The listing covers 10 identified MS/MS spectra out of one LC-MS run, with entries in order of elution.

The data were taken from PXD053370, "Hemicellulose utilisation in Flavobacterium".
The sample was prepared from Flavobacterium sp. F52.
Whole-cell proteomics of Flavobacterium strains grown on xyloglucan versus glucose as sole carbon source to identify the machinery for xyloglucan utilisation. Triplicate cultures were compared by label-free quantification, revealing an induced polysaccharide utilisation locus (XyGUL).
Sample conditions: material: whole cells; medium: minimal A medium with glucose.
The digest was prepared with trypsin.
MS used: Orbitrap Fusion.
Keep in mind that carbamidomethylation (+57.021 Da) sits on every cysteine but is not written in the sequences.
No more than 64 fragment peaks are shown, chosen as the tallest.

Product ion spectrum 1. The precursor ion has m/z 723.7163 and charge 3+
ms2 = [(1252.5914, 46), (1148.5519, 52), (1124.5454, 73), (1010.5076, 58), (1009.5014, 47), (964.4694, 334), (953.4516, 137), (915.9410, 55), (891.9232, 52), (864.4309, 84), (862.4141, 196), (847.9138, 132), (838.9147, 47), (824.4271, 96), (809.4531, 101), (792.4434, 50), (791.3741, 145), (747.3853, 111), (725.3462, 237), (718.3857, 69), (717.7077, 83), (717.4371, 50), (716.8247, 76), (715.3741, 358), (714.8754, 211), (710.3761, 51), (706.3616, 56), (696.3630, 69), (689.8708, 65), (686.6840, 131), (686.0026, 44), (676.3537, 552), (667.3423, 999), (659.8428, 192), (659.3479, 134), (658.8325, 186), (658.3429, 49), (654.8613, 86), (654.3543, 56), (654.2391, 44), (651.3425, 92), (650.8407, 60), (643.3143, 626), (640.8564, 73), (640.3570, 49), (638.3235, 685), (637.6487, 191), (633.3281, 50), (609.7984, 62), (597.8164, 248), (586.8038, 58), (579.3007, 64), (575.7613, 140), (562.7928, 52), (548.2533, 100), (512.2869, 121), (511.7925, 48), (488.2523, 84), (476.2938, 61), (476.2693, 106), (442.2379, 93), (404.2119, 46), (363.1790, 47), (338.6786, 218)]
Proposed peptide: IKPHQIYAAGDLADPHGTHK
Confidence: good
Could also be: none
Labelled peaks: 442.2379 (y4) | 579.3007 (y5) | 676.3537 (y6) | 338.6786 (y6++) | 791.3741 (y7) | 862.4141 (y8) | 488.2523 (y9++) | 609.7984 (y12++) | 915.9410 (y17++) | 964.4694 (y18++) | 643.3143 (y18+++) | 476.2938 (b4) | 717.4371 (b6) | 476.2693 (b8++) | 511.7925 (b9++) | 597.8164 (b11++) | 654.3543 (b12++) | 689.8708 (b13++) | 747.3853 (b14++) | 864.4309 (b16++) | 658.3429 (y6-H2O) | 838.9147 (y16-NH3++) | 717.7077 (prec-H2O+++) | 654.8613 (b12++ 13C)
Probably mixed in: IPLNGQSVPHEQK/2 at m/z 723.89, with 404.2119 (y3) | 638.3235 (y5) | 710.3761 (b7) | 809.4531 (b8) | 824.4271 (y7) | 1009.5014 (y9)

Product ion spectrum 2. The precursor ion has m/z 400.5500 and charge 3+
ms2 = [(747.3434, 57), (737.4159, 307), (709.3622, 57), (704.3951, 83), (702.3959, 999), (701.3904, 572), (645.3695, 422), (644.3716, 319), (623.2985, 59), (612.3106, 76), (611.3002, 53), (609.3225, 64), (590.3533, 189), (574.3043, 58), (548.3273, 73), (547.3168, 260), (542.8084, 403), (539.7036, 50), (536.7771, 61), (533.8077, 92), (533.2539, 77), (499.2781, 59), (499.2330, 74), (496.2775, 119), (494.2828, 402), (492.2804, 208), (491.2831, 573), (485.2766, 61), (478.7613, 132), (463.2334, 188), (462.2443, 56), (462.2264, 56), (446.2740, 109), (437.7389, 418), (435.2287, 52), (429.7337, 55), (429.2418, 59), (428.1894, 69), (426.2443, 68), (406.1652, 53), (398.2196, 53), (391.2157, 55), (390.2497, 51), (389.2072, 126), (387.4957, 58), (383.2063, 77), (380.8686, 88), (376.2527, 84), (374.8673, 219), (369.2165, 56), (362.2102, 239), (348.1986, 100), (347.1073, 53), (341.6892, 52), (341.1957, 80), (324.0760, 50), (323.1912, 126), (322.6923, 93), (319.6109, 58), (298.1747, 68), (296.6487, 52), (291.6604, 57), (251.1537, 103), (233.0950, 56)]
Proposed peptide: DPLHFVDTKK
Confidence: firm
Could also be: none
Labelled peaks: 376.2527 (y3) | 491.2831 (y4) | 590.3533 (y5) | 737.4159 (y6) | 369.2165 (y6++) | 437.7389 (y7++) | 494.2828 (y8++) | 542.8084 (y9++) | 362.2102 (y9+++) | 463.2334 (b4) | 709.3622 (b6) | 485.2766 (y8-H2O++) | 533.8077 (y9-H2O++) | 296.6487 (b5-H2O++) | 298.1747 (a3) | 348.1986 (internal PLH) | 398.2196 (internal LHF)

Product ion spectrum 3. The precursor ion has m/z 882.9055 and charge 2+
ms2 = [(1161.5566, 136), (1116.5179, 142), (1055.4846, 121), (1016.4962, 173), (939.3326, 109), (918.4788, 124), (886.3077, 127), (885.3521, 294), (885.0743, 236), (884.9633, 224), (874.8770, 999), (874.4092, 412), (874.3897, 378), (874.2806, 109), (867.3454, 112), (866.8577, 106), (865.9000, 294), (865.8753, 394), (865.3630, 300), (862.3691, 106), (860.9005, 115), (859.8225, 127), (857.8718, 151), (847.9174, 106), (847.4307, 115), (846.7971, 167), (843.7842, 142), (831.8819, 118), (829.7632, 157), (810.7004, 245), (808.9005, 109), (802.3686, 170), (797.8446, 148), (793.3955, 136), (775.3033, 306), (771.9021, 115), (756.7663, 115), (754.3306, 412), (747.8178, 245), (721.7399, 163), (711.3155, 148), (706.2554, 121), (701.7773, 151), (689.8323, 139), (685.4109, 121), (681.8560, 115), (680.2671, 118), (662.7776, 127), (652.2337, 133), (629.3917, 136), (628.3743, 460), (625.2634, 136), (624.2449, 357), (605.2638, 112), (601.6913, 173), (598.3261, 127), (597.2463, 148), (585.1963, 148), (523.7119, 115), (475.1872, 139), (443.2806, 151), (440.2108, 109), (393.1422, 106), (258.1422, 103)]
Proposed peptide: LGSTDMGSDDGTPAVSVR
Confidence: good
Could also be: none
Labelled peaks: 628.3743 (y6) | 1016.4962 (y10) | 754.3306 (y15++) | 797.8446 (y16++) | 258.1422 (b3) | 605.2638 (b6) | 874.3897 (prec-NH3++)

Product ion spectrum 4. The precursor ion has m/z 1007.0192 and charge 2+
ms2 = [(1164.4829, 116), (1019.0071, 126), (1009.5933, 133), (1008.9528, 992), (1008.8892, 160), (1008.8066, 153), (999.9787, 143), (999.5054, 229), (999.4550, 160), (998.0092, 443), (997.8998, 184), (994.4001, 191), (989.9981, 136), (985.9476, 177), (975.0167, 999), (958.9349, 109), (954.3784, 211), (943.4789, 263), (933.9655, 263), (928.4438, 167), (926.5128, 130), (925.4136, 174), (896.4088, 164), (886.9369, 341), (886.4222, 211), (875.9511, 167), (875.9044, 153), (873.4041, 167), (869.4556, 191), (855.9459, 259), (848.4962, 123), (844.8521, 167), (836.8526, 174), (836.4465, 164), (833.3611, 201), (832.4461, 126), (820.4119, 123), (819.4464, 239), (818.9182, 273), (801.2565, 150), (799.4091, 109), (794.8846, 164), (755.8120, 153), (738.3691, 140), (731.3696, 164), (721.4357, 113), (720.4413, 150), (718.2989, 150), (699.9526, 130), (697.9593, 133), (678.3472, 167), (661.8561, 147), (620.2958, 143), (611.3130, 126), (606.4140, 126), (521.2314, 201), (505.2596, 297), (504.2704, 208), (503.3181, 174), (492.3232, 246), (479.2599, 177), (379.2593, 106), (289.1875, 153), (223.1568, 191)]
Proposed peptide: KIHIIDQGLGM(ox)TADEVEK
Confidence: good
Could also be: none
Labelled peaks: 504.2704 (y4) | 886.4222 (y16++) | 492.3232 (b4) | 720.4413 (b6) | 848.4962 (b7) | 869.4556 (b16++) | 933.9655 (b17++) | 975.0167 (prec-CH4SO++) | 998.0092 (prec-H2O++)

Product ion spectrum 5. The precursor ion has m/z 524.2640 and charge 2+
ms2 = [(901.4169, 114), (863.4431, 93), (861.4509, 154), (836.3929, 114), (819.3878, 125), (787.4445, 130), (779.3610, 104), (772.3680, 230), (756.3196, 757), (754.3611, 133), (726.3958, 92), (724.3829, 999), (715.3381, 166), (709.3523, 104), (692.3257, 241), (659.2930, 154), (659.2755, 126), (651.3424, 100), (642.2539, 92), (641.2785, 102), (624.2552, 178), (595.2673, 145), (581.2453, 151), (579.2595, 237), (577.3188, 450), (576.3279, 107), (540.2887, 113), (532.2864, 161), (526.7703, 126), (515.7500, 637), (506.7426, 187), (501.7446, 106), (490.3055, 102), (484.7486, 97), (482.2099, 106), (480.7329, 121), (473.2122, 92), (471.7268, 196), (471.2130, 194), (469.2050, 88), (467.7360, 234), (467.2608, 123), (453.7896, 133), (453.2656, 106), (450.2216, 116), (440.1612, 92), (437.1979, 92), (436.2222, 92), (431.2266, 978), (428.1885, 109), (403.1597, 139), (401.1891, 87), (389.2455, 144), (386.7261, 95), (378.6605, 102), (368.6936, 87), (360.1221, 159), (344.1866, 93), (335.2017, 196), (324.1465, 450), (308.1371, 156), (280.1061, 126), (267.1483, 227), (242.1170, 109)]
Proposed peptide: WHFSTLEK
Confidence: firm
Could also be: none
Labelled peaks: 389.2455 (y3) | 577.3188 (y5) | 724.3829 (y6) | 861.4509 (y7) | 431.2266 (y7++) | 324.1465 (b2) | 471.2130 (b3) | 659.2930 (b5) | 772.3680 (b6) | 901.4169 (b7) | 641.2785 (b5-H2O) | 754.3611 (b6-H2O) | 515.7500 (prec-NH3++) | 473.2122 (internal HFST)

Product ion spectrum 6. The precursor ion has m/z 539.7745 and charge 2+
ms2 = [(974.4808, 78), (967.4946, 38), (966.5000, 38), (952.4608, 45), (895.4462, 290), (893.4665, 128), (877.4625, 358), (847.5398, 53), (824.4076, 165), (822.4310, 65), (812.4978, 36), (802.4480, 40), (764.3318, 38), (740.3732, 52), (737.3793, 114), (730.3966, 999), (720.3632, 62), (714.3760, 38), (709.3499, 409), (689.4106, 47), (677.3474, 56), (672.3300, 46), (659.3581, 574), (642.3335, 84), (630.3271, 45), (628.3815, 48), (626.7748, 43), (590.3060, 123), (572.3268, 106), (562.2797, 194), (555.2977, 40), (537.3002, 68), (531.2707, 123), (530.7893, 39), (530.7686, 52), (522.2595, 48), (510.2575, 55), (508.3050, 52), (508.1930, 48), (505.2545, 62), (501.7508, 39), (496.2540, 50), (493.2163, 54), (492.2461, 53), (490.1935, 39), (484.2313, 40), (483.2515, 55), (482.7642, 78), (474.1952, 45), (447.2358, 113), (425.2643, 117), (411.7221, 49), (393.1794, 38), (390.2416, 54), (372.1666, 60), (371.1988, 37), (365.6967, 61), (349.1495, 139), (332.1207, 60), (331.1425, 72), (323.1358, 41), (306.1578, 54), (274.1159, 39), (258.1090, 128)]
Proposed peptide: NSFASFHIR
Confidence: firm
Could also be: none
Labelled peaks: 425.2643 (y3) | 572.3268 (y4) | 659.3581 (y5) | 730.3966 (y6) | 365.6967 (y6++) | 877.4625 (y7) | 349.1495 (b3) | 555.2977 (y4-NH3) | 642.3335 (y5-NH3) | 331.1425 (b3-H2O) | 332.1207 (b3-NH3) | 490.1935 (b5-NH3) | 530.7686 (prec-H2O++) | 372.1666 (internal SFH)

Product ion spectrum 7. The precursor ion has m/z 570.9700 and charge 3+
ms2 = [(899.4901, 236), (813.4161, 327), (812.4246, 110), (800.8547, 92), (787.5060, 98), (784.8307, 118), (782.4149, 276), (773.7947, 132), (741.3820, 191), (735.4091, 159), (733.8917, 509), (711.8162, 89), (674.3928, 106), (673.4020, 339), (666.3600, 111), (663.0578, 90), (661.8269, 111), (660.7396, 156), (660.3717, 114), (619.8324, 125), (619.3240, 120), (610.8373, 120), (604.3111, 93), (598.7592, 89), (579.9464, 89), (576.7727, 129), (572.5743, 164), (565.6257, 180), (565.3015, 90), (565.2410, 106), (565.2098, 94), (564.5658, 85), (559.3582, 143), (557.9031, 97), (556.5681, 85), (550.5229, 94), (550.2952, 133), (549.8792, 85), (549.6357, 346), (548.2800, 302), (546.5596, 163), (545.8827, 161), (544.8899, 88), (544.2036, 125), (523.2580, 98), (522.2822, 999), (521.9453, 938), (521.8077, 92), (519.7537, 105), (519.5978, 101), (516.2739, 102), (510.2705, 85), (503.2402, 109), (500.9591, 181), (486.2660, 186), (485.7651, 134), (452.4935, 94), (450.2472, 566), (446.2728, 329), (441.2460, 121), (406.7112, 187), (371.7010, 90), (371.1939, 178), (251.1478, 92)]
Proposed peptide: FPM(ox)VLHAPENIGLTR
Confidence: firm
Could also be: none
Labelled peaks: 446.2728 (y4) | 559.3582 (y5) | 673.4020 (y6) | 899.4901 (y8) | 450.2472 (y8++) | 485.7651 (y9++) | 610.8373 (y11++) | 660.3717 (y12++) | 733.8917 (y13++) | 782.4149 (y14++) | 521.9453 (y14+++) | 604.3111 (b5) | 741.3820 (b6) | 371.1939 (b6++) | 812.4246 (b7) | 406.7112 (b7++) | 519.7537 (b9++) | 576.7727 (b10++) | 661.8269 (b12++) | 441.2460 (y8-H2O++) | 549.6357 (prec-CH4SO+++) | 565.3015 (prec-NH3+++) | 522.2822 (y14+++ 13C)

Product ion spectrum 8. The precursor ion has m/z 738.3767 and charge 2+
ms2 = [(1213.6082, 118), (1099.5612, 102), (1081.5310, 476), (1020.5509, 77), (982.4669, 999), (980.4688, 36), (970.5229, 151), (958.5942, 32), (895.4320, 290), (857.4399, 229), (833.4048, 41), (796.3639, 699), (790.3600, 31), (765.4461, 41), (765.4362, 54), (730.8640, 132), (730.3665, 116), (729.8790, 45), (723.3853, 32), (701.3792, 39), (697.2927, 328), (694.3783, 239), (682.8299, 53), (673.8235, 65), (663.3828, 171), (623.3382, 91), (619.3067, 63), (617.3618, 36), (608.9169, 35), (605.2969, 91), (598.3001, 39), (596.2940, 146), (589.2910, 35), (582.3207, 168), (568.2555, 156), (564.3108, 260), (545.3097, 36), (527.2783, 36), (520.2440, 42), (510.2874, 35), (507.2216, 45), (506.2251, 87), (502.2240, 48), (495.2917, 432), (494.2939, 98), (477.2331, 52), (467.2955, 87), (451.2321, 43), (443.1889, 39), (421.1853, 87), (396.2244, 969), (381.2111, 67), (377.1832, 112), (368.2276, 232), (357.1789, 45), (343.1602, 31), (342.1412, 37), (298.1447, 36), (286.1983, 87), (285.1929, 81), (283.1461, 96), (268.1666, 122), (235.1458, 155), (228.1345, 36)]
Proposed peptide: YVNELYAEIFSK
Confidence: firm
Could also be: none
Labelled peaks: 381.2111 (y3) | 494.2939 (y4) | 623.3382 (y5) | 694.3783 (y6) | 857.4399 (y7) | 970.5229 (y8) | 1099.5612 (y9) | 1213.6082 (y10) | 377.1832 (b3) | 506.2251 (b4) | 619.3067 (b5) | 982.4669 (b8) | 598.3001 (y10-H2O++) | 235.1458 (a2) | 343.1602 (internal VNE) | 357.1789 (internal NEL) | 477.2331 (internal ELYA)

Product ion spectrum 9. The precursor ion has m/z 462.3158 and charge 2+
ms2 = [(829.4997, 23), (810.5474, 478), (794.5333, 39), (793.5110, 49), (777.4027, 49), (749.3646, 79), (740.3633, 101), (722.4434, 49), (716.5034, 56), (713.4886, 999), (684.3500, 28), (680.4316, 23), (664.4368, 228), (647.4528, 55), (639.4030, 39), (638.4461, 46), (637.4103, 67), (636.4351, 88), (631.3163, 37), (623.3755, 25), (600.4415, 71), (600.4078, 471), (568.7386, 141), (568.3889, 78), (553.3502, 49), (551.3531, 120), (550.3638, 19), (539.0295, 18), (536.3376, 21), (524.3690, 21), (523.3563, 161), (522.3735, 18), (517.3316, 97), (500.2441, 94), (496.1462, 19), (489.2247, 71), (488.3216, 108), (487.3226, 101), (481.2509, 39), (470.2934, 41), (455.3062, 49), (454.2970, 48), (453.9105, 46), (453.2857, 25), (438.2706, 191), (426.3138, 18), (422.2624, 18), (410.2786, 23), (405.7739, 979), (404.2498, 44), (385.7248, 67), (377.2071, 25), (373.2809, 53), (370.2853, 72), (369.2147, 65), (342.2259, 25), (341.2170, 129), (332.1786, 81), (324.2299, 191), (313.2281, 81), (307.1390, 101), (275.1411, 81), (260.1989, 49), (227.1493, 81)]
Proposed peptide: IPLLNLLK
Confidence: firm
Could also be: none
Labelled peaks: 260.1989 (y2) | 373.2809 (y3) | 487.3226 (y4) | 600.4078 (y5) | 713.4886 (y6) | 810.5474 (y7) | 405.7739 (y7++) | 324.2299 (b3) | 551.3531 (b5) | 664.4368 (b6) | 470.2934 (y4-NH3) | 793.5110 (y7-NH3) | 523.3563 (a5) | 341.2170 (internal LLN) | 438.2706 (internal PLLN)

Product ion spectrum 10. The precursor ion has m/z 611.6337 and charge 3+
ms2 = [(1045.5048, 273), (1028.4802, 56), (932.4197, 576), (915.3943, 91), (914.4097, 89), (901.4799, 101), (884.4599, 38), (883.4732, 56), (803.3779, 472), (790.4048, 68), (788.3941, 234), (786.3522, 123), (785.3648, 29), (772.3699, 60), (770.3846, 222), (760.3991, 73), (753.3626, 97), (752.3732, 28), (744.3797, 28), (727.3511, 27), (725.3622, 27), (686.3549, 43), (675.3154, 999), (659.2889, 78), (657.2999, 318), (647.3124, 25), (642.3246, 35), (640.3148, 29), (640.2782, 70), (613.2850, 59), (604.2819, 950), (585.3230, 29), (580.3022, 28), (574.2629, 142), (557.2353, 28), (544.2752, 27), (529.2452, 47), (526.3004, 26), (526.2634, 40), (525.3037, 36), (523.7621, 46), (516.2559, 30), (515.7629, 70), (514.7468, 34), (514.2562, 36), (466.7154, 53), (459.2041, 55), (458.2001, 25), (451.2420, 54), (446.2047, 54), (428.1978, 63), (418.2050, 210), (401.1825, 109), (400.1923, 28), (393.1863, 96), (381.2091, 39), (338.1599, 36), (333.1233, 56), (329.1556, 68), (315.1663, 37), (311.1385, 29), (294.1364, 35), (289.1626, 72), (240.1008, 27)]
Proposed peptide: MNSLQTIIEQAWENR
Confidence: firm
Could also be: none
Labelled peaks: 289.1626 (y2) | 418.2050 (y3) | 604.2819 (y4) | 338.1599 (y5++) | 803.3779 (y6) | 932.4197 (y7) | 466.7154 (y7++) | 1045.5048 (y8) | 333.1233 (b3) | 446.2047 (b4) | 574.2629 (b5) | 675.3154 (b6) | 788.3941 (b7) | 901.4799 (b8) | 400.1923 (y3-H2O) | 401.1825 (y3-NH3) | 294.1364 (y4-NH3++) | 329.1556 (y5-H2O++) | 785.3648 (y6-H2O) | 786.3522 (y6-NH3) | 393.1863 (y6-H2O++) | 914.4097 (y7-H2O) | 915.3943 (y7-NH3) | 458.2001 (y7-NH3++) | 1028.4802 (y8-NH3) | 514.2562 (y8-H2O++) | 514.7468 (y8-NH3++) | 428.1978 (b4-H2O) | 557.2353 (b5-NH3) | 657.2999 (b6-H2O) | 770.3846 (b7-H2O) | 883.4732 (b8-H2O) | 884.4599 (b8-NH3) | 647.3124 (a6) | 760.3991 (a7) | 315.1663 (internal NSL)